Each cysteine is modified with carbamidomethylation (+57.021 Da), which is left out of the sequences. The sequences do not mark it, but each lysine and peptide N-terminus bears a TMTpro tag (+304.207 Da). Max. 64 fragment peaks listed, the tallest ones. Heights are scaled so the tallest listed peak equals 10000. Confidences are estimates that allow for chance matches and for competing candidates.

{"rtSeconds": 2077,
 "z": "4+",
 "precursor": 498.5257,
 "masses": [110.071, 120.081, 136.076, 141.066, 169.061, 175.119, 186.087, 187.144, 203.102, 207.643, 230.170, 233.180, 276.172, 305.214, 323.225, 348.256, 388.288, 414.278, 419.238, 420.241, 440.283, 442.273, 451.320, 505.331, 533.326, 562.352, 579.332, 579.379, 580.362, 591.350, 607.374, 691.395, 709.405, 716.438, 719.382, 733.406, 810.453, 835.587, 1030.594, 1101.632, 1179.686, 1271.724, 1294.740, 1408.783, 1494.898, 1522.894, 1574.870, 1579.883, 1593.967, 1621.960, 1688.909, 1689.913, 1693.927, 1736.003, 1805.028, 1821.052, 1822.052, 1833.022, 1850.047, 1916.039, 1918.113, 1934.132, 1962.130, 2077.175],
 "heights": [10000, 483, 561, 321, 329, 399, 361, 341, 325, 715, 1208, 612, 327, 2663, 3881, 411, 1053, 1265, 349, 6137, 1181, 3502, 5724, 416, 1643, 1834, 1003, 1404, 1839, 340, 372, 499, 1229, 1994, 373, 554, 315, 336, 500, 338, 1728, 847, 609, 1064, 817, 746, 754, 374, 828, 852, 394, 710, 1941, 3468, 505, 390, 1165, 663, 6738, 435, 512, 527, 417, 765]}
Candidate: DIGQGDASNLHQK
Probability: 99%
Modifications: only the fixed ones; Mass error: +0.4 ppm; Share of listed intensity explained: 39%; Bonds covered: 7 of 12; Protein: Large neutral amino acids transporter small subunit 1 (Slc7a5, Q63016); Location: 223-235; Residues the ladder does not order: G3-D6, S8-L10
Peak labels:
451.320	y1
579.379	y2
716.438	y3
1030.594	y6
1101.632	y7
420.241	b1
533.326	b2
505.331	a2
562.352	a3
110.071	immonium H
305.214	intact tag

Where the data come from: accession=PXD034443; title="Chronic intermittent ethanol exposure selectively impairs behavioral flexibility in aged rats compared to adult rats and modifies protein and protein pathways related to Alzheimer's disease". The origin of the sample is Rattus norvegicus. Experimental condition: material: hippocampus; time: young adult (8 weeks old at start); tmt mix: ethanol gavage and water gavage rats; fraction: 20. Enzyme: trypsin. Note that the instrument was Q Exactive HF.